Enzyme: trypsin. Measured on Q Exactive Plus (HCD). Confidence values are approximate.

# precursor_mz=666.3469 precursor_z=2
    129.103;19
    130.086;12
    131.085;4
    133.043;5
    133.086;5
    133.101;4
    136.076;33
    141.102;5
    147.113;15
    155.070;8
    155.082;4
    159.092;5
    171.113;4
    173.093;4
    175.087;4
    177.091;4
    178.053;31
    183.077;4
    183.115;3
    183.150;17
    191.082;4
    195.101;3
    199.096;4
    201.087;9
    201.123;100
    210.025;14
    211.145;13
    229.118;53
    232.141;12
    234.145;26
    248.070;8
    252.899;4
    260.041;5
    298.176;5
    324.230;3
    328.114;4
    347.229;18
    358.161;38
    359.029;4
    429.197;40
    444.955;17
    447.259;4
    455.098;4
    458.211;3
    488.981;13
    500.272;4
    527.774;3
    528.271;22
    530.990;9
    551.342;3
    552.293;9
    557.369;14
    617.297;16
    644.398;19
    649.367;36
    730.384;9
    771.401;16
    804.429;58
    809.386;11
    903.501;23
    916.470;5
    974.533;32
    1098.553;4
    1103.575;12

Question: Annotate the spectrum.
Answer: {"y1-18": 129.103, "y1-17": 130.086, "Imm-C(cam)": 133.043, "y1": 147.113, "internal AV": 171.113, "internal EA-28": 173.093, "internal EA-18": 183.077, "internal PI-28": 183.150, "internal EA": 201.087, "a2": 201.123, "internal PI": 211.145, "b2": 229.118, "y2": 234.145, "internal C[+57.0215]S": 248.070, "internal SPI": 298.176, "internal PII": 324.230, "y3": 347.229, "b3": 358.161, "b4": 429.197, "a5": 500.272, "b5": 528.271, "y10^2": 552.293, "y5": 557.369, "y6": 644.398, "y7": 804.429, "y8": 903.501, "y9": 974.533, "b10": 1098.553, "y10": 1103.575}

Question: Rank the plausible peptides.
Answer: DLEAVC[+57.0215]SPIISK
Estimated confidence: 99%

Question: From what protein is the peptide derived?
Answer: Heat shock cognate 70 kDa protein 2 (hspE-1, Q557E0), residues 597 to 608.